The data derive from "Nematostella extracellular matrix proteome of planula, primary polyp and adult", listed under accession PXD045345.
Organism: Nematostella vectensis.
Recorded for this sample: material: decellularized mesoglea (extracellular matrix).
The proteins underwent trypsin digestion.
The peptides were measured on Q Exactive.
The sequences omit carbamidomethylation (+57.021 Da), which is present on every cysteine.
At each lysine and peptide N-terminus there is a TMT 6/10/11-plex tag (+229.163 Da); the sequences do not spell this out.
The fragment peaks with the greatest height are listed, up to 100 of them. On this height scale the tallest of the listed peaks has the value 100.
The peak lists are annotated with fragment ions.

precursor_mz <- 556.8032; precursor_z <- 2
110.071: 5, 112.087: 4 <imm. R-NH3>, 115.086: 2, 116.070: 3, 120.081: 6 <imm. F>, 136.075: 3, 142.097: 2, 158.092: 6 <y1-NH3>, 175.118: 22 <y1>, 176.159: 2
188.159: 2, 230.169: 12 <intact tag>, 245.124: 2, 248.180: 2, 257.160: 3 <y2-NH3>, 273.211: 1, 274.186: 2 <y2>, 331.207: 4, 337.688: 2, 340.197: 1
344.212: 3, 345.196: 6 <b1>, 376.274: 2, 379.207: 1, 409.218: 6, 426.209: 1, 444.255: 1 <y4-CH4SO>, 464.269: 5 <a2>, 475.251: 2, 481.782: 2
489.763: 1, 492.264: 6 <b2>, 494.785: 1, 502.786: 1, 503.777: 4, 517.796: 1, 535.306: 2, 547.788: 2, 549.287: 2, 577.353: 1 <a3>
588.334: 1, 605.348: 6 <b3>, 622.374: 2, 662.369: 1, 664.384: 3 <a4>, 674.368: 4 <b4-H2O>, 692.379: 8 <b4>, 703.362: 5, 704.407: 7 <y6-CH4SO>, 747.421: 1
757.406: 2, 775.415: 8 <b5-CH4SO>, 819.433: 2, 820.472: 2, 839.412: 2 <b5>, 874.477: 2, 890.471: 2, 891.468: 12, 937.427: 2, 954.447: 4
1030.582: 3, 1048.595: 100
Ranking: {"DFLSM[Oxidation]VR": "very high, 99%"}
Formula: C46[13C]4H82N11[15N]O14S
Theoretical neutral mass: 1111.5899 Da
Precursor error: +1.8 ppm
Intensity explained: 36%
Bonds covered: 6 of 6
Protein match: Dystrophin (NEMVEDRAFT_v1g105253, A7S5C8)
Protein positions: 626-632
Neutral mass: 1111.592 Da
Residues the ladder does not order: none